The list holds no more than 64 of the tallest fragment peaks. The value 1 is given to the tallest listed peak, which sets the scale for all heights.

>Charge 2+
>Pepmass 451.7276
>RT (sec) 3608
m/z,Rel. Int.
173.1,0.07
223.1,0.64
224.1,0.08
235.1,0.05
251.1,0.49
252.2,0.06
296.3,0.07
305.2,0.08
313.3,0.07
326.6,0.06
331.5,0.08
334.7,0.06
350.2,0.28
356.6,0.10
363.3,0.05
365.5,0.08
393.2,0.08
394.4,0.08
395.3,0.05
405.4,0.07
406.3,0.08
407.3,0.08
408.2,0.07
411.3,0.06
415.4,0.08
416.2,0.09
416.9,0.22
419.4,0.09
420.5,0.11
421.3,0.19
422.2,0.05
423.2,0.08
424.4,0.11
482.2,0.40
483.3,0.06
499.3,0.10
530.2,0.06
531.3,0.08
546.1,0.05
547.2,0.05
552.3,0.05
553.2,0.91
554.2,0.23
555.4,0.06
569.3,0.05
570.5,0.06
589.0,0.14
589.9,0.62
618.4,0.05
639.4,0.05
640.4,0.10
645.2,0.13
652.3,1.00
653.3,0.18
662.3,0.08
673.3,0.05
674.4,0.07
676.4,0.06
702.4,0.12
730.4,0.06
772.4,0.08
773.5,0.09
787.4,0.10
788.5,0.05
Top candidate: SYVAWDR(+6.02) (prob. 99%)
Calculated mass: 901.4389 Da | Share of listed intensity explained: 50% | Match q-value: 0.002 | Source protein: DNA-dependent protein kinase catalytic subunit (PRKDC, P78527) | Position in protein: 882-888 | Organism: Homo sapiens | Neutral mass: 901.441 Da
Explained peaks:
mz,ion
223.1,a2
251.1,b2
296.3,y2
350.2,b3
393.2,a4
421.3,b4
422.2,b4 isotope
482.2,y3
483.3,y3 isotope
553.2,y4
554.2,y4 isotope
652.3,y5
653.3,y5 isotope

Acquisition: Species sampled: Homo sapiens. SILAC-labelled (light/medium/heavy) RPE-1 cells lysed in NP40 buffer; GFP nanotrap immunoisolation; pooled beads eluted in LDS buffer; SDS-PAGE separation; LC-MS/MS on LTQ Orbitrap Velos. Sample conditions: strain: RPE-1; material: cell lysate; extract: GFP nanotrap immunoprecipitation; silac channels: GFP (light), GFP-SNX3 (medium), GFP-SNX12 (heavy). Peptides were generated by digestion with trypsin. Note that the data were acquired on LTQ Orbitrap Velos with CID fragmentation. Fragment tolerance: 0.5 m/z.